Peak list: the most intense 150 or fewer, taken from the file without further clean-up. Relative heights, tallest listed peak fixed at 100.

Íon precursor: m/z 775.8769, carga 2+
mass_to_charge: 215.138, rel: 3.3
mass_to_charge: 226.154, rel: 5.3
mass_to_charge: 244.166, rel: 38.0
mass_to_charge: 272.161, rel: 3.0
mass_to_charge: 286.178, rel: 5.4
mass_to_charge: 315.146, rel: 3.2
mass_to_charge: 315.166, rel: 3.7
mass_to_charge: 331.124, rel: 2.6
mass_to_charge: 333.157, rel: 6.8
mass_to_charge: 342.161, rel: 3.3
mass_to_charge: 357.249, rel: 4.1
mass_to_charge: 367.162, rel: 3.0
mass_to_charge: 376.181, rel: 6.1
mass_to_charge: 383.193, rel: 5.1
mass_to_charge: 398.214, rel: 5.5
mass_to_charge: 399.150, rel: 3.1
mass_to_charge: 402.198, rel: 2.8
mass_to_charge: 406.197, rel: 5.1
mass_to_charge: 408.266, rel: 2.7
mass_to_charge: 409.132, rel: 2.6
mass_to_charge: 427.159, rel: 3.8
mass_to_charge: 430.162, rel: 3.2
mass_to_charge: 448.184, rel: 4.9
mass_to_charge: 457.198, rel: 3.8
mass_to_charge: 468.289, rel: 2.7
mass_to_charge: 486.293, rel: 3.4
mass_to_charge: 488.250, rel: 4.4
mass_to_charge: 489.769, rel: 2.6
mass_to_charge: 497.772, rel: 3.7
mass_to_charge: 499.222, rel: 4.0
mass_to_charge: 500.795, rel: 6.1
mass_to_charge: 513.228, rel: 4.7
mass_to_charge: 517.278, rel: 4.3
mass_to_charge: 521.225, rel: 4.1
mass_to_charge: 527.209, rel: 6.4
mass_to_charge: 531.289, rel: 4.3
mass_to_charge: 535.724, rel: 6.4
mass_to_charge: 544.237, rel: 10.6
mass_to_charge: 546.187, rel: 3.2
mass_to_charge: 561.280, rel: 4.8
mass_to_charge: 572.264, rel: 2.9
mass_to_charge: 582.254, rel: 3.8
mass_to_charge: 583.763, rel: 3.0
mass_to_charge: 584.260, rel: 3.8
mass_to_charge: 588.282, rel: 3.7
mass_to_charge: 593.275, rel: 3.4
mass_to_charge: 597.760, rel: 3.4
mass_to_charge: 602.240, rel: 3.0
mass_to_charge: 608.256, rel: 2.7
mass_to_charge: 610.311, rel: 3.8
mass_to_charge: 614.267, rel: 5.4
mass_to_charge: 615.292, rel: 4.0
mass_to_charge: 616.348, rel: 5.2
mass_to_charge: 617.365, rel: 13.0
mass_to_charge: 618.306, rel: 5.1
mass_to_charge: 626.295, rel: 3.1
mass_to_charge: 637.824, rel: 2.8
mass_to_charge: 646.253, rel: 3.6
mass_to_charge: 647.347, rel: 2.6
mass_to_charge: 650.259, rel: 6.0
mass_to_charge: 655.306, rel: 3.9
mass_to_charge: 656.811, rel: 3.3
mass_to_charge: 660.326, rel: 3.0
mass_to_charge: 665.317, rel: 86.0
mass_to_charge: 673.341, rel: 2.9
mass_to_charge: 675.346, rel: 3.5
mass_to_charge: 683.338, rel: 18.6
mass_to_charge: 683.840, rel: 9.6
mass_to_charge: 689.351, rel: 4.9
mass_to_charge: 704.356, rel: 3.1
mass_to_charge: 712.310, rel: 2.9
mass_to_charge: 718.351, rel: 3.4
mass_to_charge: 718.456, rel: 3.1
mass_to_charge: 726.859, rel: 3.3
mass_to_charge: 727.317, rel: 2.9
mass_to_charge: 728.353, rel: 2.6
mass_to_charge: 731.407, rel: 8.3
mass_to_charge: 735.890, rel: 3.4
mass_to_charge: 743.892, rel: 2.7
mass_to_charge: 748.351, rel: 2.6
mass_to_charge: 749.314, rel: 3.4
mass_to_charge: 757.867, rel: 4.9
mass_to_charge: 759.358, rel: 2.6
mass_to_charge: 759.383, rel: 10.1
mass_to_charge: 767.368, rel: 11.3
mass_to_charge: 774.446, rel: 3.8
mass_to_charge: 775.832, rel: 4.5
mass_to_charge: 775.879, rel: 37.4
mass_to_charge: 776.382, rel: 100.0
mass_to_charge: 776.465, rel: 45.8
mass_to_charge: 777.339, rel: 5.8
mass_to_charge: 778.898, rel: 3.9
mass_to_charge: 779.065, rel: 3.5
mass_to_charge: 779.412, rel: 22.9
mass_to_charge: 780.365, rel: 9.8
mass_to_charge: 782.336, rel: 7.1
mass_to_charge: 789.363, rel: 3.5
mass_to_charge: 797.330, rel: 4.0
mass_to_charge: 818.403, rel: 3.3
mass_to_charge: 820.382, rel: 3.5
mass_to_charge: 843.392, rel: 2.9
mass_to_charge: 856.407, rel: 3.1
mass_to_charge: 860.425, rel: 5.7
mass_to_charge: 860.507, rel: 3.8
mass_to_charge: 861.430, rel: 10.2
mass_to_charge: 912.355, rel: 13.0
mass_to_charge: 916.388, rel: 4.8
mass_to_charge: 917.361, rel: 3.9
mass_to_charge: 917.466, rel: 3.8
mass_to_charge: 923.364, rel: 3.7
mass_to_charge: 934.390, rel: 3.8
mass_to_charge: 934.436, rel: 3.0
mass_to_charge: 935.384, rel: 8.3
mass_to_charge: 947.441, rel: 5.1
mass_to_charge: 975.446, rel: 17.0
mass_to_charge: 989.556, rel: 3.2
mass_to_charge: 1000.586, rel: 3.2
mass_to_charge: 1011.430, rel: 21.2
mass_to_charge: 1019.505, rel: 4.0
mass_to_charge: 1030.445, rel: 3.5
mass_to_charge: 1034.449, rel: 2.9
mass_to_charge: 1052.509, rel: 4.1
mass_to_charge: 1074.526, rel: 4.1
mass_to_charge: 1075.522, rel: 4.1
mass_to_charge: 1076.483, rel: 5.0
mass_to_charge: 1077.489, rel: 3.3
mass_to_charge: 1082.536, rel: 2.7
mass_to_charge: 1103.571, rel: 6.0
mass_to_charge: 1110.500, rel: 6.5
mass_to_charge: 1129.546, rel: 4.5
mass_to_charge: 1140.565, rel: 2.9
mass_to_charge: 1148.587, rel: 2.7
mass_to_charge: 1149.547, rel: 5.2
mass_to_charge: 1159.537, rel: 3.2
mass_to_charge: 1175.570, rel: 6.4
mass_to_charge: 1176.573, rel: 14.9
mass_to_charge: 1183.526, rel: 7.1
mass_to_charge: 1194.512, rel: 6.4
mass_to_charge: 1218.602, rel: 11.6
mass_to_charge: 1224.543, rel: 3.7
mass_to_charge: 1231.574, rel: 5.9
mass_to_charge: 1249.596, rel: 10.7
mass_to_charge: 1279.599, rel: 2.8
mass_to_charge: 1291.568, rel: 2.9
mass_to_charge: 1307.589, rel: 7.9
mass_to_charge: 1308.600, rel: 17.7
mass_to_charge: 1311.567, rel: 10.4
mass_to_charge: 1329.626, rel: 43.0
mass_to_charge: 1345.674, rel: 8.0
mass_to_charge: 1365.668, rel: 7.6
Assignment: NAFDDEKNPYLPK
Chance of being right: 0.99
Modifications: none | Elemental formula: C70H103N17O23 | Calculated monoisotopic mass: 1549.7413 Da | Precursor error: -1.3 ppm | Bonds covered: 7 of 12 | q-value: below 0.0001 | Stretches of unproven order: N1-A2, D5-K7, P9-Y10, P12-K13
Peaks accounted for:
244.17  y2
775.88  precursor^2
683.34  y11^2
617.37  y5
1218.60  y10
767.37  precursor-NH3^2
683.84  y11^2 iso1
731.41  y6
1307.59  b11
1365.67  y11
333.16  b3
1194.51  b10
1103.57  y9
226.15  y2-H2O
448.18  b4
916.39  b8-H2O
488.25  internal-NPYL
357.25  y3
917.36  b8-NH3
934.39  b8
597.76  b10^2
546.19  b5-NH3
315.15  b3-H2O
1279.60  a11
Likely co-fragmented peptide: SNVTETDIAEINDK (2+, m/z 774.87): y3 376.18, b4 402.20, y5 618.31, y6 689.35

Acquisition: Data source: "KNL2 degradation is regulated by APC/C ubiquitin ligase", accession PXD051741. Taxon: Arabidopsis thaliana. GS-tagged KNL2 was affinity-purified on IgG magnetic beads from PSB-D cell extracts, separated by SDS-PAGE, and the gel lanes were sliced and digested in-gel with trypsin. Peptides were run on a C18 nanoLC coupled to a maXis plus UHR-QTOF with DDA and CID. Recorded for this sample: extract: IgG bead affinity purification, in-gel tryptic digest. The digesting enzyme was trypsin. Spectra from maXis.